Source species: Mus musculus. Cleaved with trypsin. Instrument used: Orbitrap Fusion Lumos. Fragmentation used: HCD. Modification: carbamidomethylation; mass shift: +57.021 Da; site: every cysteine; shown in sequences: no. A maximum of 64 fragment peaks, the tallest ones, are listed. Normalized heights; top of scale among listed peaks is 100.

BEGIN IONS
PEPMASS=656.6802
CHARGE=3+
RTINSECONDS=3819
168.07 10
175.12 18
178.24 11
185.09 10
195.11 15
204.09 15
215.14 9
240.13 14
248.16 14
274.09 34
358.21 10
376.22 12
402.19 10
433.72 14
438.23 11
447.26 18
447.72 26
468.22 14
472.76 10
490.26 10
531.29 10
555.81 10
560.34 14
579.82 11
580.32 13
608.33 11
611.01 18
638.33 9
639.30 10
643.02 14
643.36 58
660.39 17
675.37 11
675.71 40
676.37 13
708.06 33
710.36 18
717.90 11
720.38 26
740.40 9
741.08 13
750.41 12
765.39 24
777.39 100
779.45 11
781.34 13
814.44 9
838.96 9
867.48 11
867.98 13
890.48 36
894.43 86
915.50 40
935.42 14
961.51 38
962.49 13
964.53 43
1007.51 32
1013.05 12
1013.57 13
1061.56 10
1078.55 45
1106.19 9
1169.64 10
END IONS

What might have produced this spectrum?
LTVHEGQELALGCLAQTK (0.99)

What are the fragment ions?
b2 215.14 | y2 248.16 | y3-H2O 358.21 | y3 376.22 | y4 447.26 | b8²⁺ 447.72 | y5 560.34 | b5 580.32 | y6 720.38 | b7 765.39 | y7 777.39 | y8 890.48 | b8 894.43 | y9 961.51 | b9 1007.51 | b10 1078.55

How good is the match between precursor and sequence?
The mass error is +2.1 ppm, as the calculated m/z is 656.6788.

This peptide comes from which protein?
Immunoglobulin superfamily member 8 (Igsf8, Q8R366), residues 172 to 189.

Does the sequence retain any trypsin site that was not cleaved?
No site was missed.

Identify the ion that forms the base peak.
m/z 777.39, ion y7, the last 7 residues (GCLAQTK), charge 1+.